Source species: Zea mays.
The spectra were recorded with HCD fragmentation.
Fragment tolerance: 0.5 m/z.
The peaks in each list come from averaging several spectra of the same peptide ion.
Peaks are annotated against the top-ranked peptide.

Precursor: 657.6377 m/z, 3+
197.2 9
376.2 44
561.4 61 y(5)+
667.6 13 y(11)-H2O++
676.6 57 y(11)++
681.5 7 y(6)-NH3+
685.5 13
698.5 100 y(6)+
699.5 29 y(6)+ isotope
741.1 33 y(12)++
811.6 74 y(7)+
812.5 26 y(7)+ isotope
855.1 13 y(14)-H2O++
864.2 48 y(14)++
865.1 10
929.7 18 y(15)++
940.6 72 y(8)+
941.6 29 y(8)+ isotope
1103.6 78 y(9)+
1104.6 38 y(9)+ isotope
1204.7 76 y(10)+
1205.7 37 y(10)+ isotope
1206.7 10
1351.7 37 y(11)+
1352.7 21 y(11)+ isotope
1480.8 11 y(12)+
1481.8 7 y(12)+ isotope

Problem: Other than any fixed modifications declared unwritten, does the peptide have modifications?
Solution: No, nothing to report.

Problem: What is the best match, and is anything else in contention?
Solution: LMDMEFTYELHELSGR
Chance of being right: 99%

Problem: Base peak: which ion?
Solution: The peak at m/z 698.5 belongs to y(6)+, i.e. the last 6 residues (HELSGR), charge 1+.

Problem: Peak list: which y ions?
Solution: y5, y6, y7, y8, y9, y10, y11, y12, y14 and y15.

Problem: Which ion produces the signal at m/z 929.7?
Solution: That peak, m/z 929.7, is y(15)++: the last 15 residues (MDMEFTYELHELSGR), charge 2+.